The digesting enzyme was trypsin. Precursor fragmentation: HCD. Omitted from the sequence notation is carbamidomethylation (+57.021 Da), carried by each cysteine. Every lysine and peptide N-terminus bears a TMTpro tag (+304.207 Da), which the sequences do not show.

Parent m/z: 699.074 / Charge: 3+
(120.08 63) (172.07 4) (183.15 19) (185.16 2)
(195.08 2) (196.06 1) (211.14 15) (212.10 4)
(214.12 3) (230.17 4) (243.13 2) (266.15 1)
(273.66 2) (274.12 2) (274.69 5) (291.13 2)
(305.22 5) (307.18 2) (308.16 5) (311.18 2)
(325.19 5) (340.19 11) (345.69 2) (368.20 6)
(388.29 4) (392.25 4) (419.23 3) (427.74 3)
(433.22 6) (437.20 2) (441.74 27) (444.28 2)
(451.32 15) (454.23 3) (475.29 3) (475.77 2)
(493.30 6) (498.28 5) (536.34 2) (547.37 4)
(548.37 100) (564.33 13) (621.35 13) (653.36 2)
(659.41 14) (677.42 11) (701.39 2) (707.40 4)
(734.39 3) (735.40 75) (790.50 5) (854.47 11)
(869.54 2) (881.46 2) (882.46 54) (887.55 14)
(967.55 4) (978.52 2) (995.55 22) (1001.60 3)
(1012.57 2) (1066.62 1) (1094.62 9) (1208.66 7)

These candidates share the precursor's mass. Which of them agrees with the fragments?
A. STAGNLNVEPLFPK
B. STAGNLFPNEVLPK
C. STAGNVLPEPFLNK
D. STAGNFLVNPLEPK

Answer D: STAGNFLVNPLEPK.

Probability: 99%
Matched peaks:
y1 451.32
y2 548.37
y2++ 274.69
y3 677.42
y4 790.50
y5 887.55
y5++ 444.28
y6 1001.60
b1 392.25
b2 493.30
b3 564.33
b4 621.35
b5 735.40
b6 882.46
b7 995.55
b8 1094.62
b9 1208.66
y3-H2O 659.41
y5-H2O 869.54
b2-H2O 475.29
b7-NH3 978.52
a3 536.34
a5 707.40
a6 854.47
a7 967.55
a8 1066.62
internal GN 172.07
internal PL-CO 183.15
internal PL 211.14
internal NP 212.10
internal VN 214.12
internal LE 243.13
internal NPL 325.19
internal PLE 340.19
internal NPLE 454.23
immonium F 120.08
whole tag 305.22